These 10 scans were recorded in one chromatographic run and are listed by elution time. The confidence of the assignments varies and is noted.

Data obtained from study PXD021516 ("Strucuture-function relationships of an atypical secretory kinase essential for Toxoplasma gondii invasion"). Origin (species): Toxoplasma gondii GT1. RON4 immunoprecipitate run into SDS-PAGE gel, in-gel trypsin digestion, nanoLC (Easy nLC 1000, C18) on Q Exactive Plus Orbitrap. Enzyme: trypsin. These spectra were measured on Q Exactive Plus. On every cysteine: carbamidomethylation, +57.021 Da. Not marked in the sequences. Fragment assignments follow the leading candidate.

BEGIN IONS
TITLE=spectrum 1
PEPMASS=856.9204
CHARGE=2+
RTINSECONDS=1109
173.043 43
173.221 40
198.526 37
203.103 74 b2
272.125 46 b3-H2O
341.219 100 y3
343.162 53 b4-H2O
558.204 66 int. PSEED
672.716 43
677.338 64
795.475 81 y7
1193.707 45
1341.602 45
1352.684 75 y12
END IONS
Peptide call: TTSAPSEEDPTQKPPK
Match probability: 90%
Other contenders: none
Modifications: none
From protein: Uncharacterized protein (TGGT1_214950, A0A125YG17)
Taxon: Toxoplasma gondii
Precursor neutral mass: 1711.826 Da

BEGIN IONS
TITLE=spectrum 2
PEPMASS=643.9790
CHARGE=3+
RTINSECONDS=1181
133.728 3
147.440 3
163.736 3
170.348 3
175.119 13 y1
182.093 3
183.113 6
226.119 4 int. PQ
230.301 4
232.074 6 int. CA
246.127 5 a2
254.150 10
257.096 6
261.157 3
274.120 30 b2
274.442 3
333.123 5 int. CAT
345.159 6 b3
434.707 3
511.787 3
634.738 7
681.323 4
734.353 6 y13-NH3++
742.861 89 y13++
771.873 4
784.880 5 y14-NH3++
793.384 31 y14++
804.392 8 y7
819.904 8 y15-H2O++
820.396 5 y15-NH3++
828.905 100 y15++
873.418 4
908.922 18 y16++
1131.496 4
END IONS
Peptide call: LCATPQSRPDTNAQSQR
Match probability: 90%
Other contenders: none
Modifications: only the fixed ones
From protein: Uncharacterized protein (TGGT1_305510, S7VQK6)
Taxon: Toxoplasma gondii
Precursor neutral mass: 1928.915 Da

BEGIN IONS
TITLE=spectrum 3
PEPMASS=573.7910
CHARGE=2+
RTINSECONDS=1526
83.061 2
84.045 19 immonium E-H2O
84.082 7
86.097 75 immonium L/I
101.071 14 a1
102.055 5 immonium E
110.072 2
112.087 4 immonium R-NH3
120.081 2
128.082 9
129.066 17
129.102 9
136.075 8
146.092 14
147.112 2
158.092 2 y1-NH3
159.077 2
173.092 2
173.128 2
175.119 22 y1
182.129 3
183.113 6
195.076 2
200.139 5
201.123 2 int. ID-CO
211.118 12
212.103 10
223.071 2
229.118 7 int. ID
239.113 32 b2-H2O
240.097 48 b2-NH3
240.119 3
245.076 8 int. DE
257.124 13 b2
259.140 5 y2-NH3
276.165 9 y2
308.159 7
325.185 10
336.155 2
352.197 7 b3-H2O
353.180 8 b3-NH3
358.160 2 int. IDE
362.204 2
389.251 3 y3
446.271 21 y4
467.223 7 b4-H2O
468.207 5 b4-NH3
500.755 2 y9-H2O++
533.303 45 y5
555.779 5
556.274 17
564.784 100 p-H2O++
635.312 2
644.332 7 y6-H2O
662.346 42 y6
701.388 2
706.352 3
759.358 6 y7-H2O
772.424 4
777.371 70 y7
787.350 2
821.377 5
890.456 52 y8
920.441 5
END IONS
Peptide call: QQIDESGLTR
Match probability: 99%
Other contenders: none
Modifications: none
From protein: Phospholipase/carboxylesterase (TGGT1_254690, A0A125YUU0)
Taxon: Toxoplasma gondii
Precursor neutral mass: 1145.567 Da

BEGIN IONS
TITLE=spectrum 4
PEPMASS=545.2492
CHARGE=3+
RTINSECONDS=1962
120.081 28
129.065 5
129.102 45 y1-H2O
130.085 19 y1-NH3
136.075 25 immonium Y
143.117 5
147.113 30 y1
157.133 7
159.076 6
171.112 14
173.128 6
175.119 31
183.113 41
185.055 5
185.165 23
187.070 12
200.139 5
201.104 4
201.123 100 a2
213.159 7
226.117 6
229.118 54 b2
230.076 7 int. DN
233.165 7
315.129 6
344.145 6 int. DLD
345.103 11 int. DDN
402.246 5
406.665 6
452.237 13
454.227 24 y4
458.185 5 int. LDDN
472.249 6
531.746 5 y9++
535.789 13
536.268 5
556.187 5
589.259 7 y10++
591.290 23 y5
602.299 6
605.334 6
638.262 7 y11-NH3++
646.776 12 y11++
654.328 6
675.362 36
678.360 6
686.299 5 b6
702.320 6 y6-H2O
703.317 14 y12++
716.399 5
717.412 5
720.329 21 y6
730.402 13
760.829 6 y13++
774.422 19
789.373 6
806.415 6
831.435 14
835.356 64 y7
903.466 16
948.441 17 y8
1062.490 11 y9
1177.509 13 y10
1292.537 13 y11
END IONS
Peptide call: IDLDDNIDEHGSYK
Match probability: 99%
Other contenders: none
Modifications: none
From protein: Putative nucleosome assembly protein (NAP) (TGGT1_288630, A0A125YGQ6)
Taxon: Toxoplasma gondii
Precursor neutral mass: 1632.726 Da

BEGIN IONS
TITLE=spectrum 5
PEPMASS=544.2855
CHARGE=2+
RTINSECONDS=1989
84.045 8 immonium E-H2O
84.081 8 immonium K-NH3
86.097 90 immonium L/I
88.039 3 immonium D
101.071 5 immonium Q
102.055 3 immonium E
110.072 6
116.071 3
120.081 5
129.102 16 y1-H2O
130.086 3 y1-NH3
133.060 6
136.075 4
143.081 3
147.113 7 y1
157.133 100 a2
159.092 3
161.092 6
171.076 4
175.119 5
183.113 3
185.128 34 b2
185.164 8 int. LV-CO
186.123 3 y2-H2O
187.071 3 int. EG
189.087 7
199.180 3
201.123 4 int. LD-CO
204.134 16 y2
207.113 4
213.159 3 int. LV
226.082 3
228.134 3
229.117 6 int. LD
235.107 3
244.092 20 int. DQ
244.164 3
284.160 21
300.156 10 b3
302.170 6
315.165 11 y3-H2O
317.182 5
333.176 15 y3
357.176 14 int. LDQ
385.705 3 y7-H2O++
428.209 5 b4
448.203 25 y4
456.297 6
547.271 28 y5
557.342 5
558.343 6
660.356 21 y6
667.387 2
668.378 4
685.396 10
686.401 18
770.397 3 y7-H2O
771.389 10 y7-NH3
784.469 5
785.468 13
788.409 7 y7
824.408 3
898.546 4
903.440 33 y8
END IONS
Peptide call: ALDQLVDEGK
Match probability: 99%
Other contenders: none
Modifications: none
From protein: Uncharacterized protein (TGGT1_209600, A0A125YSN2)
Taxon: Toxoplasma gondii
Precursor neutral mass: 1086.556 Da
Probably co-isolated: STLVQTPALR (2+, m/z 543.32): 175.119 y1 | 189.087 b2 | 302.170 b3 | 557.342 y5 | 685.396 y6 | 784.469 y7

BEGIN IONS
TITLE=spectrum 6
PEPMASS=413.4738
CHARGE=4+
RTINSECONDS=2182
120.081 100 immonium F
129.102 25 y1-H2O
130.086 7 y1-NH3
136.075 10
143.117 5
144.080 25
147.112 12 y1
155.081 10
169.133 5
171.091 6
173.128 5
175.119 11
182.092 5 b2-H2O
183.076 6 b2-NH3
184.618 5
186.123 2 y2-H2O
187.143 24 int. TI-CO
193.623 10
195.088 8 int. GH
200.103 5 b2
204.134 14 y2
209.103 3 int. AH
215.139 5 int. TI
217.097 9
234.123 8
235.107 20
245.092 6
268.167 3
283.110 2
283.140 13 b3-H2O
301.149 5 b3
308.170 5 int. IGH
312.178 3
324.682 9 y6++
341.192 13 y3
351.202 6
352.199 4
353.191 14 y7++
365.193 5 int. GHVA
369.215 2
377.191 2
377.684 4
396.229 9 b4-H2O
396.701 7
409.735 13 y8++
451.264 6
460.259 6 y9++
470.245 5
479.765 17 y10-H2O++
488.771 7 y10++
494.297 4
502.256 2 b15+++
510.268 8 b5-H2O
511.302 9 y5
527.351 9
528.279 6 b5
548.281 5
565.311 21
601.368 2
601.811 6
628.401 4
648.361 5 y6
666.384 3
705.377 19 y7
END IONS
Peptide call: QATINFGTIGHVAHGK
Match probability: 99%
Other contenders: none
Modifications: none
From protein: protein-synthesizing GTPase (TGGT1_235970, A0A125YRD1)
Taxon: Toxoplasma gondii
Precursor neutral mass: 1649.866 Da

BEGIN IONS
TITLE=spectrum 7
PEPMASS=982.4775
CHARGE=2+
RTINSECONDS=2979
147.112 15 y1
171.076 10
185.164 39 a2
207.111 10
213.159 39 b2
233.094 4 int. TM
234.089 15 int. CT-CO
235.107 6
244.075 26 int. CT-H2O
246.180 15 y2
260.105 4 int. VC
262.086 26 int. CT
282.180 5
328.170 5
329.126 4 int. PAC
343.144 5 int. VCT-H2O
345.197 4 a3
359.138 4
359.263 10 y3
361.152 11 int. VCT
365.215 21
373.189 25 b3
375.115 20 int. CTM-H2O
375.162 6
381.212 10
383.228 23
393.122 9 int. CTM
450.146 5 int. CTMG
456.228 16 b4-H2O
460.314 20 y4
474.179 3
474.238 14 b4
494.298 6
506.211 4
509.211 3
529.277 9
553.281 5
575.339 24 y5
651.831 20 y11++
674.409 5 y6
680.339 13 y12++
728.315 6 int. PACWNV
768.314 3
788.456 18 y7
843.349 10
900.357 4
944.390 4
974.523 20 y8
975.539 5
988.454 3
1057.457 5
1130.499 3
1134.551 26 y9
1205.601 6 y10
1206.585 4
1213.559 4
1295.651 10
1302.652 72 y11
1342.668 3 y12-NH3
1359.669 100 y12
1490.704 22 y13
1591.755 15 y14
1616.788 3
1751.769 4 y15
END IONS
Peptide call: IVCTMGPACWNVDTLVK
Match probability: 99%
Other contenders: none
Modifications: only the fixed ones
From protein: Pyruvate kinase (TGGT1_256760, A0A125YPV3)
Taxon: Toxoplasma gondii
Precursor neutral mass: 1962.940 Da

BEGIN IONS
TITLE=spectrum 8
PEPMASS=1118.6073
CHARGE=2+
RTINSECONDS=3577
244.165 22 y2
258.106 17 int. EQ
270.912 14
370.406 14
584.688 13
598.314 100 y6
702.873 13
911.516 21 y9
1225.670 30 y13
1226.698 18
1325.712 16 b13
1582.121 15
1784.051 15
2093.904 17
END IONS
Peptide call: EVEQLALEVGSGILSLPDAAPK
Match probability: 60%
Other contenders: none
Precursor neutral mass: 2235.200 Da

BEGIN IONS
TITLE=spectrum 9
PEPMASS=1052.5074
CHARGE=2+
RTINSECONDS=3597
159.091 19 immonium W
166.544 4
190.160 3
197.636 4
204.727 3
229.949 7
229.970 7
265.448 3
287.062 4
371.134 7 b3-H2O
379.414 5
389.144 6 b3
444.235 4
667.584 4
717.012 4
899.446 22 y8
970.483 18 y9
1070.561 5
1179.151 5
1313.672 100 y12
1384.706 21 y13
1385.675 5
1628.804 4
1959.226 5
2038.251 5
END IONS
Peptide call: DSWMSLAPFVAPNNAAAWR
Match probability: 90%
Other contenders: none
Modifications: none
From protein: Uncharacterized protein (TGGT1_268835, S7V493)
Taxon: Toxoplasma gondii
Precursor neutral mass: 2103.000 Da

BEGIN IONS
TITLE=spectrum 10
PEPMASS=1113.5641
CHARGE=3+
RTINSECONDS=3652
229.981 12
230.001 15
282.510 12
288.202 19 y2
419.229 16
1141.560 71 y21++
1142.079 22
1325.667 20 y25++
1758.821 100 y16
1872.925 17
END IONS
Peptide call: LEGFELPASLPEALLPSYDLHEAATSSPDLR
Match probability: 60%
Other contenders: none
Precursor neutral mass: 3337.670 Da